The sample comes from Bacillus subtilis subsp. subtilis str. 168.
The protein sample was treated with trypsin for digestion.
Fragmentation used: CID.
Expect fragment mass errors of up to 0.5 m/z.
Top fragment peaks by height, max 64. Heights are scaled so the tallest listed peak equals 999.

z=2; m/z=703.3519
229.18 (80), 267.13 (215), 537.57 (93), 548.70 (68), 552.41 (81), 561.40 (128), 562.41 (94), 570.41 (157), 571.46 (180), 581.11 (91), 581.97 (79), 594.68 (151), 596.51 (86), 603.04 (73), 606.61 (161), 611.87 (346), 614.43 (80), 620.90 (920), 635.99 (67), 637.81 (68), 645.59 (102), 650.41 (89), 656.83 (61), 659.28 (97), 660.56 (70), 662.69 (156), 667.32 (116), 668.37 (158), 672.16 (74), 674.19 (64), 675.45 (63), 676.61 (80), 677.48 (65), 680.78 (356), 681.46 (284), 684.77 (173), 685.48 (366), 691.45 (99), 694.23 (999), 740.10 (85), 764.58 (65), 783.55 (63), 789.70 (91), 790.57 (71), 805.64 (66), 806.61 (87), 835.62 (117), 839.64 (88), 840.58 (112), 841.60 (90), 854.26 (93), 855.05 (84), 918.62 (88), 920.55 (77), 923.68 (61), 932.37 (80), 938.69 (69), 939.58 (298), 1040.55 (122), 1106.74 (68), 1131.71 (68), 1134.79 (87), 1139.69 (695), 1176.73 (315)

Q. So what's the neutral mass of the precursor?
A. First m/z − 1.00728, then × 2: 1404.689 Da.

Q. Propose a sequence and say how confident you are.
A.
- GVEERPDGVTVTF	0.99

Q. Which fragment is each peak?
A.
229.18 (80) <none>, 267.13 (215) <y2>, 537.57 (93) <none>, 548.70 (68) <none>, 552.41 (81) <none>, 561.40 (128) <none>, 562.41 (94) <none>, 570.41 (157) <b11^2+>, 571.46 (180) <b5>, 581.11 (91) <none>, 581.97 (79) <none>, 594.68 (151) <none>, 596.51 (86) <none>, 603.04 (73) <none>, 606.61 (161) <none>, 611.87 (346) <none>, 614.43 (80) <none>, 620.90 (920) <b12^2+>, 635.99 (67) <none>, 637.81 (68) <none>, 645.59 (102) <none>, 650.41 (89) <b6-18>, 656.83 (61) <none>, 659.28 (97) <none>, 660.56 (70) <none>, 662.69 (156) <none>, 667.32 (116) <none>, 668.37 (158) <b6>, 672.16 (74) <none>, 674.19 (64) <none>, 675.45 (63) <none>, 676.61 (80) <none>, 677.48 (65) <none>, 680.78 (356) <none>, 681.46 (284) <none>, 684.77 (173) <none>, 685.48 (366) <none>, 691.45 (99) <none>, 694.23 (999) <precursor-18^2+>, 740.10 (85) <none>, 764.58 (65) <none>, 783.55 (63) <b7>, 789.70 (91) <none>, 790.57 (71) <none>, 805.64 (66) <none>, 806.61 (87) <none>, 835.62 (117) <y8>, 839.64 (88) <none>, 840.58 (112) <b8>, 841.60 (90) <none>, 854.26 (93) <none>, 855.05 (84) <none>, 918.62 (88) <none>, 920.55 (77) <none>, 923.68 (61) <none>, 932.37 (80) <none>, 938.69 (69) <none>, 939.58 (298) <b9>, 1040.55 (122) <b10>, 1106.74 (68) <none>, 1131.71 (68) <none>, 1134.79 (87) <none>, 1139.69 (695) <b11>, 1176.73 (315) <none>